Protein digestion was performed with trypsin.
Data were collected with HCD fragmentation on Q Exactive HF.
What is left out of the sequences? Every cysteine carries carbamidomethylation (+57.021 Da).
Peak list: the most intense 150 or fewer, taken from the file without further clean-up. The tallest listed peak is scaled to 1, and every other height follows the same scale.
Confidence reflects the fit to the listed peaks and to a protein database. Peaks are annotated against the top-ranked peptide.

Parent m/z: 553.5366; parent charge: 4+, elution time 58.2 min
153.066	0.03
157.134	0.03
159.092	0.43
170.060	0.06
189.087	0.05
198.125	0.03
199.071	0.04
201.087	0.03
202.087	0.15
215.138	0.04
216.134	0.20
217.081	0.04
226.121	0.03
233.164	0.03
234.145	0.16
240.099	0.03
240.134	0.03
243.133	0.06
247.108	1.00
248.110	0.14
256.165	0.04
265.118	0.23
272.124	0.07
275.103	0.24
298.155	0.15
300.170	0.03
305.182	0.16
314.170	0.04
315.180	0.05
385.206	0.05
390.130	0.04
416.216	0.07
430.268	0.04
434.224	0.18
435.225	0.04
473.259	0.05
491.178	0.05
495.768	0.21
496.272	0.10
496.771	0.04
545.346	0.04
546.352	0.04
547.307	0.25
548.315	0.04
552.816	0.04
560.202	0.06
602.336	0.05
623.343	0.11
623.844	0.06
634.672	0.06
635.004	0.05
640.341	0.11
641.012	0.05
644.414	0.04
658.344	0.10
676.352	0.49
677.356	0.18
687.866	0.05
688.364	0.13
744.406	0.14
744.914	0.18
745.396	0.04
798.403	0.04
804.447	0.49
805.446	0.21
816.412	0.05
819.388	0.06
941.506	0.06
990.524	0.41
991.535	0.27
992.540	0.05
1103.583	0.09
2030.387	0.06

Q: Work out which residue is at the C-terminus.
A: Lysine (K)

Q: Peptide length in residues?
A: 19 residues in total.

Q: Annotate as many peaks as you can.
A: 234.145 y2 +SK; 305.182 y3 +A; 434.224 y4 +E; 547.307 y5 +I; 676.352 y6 +E; 804.447 y7 +K; 990.524 y8 +W; 495.768 y8++; 623.343 y11++ +AAI; 687.866 y12++ +E; 744.406 y13++ +I; 640.341 y17+++; 216.134 y2-H2O; 416.216 y4-H2O; 658.344 y6-H2O; 275.103 b2-H2O; 390.130 b3-H2O; 491.178 b4-H2O; 819.388 b7-H2O; 265.118 a2; 189.087 int(TS); 199.071 int(DT-H2O); 201.087 int(EA); 215.138 int(IE-CO); 217.081 int(DT); 243.133 int(IE); 256.165 int(AAI); 272.124 int(EAA); 300.170 int(IW); 314.170 int(IEA); 315.180 int(WK); 385.206 int(IEAA); 430.268 int(TSKI); 159.092 immonium W; 435.225 y4 iso1; 496.272 y8++ iso1; 496.771 y8++ iso2; 548.315 y5 iso1; 623.844 y11++ iso1; 677.356 y6 iso1; 744.914 y13++ iso1; 805.446 y7 iso1; 991.535 y8 iso1; 992.540 y8 iso2

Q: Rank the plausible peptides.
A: EYDTSKIEAAIWKEIEASK
Confidence in the match: firm, 99%

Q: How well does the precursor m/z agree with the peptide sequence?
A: Referenced to the computed m/z of 553.5349, the error is +3.0 ppm.

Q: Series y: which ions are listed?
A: y2, y3, y4, y5, y6, y7, y8, y11, y12, y13 and y17.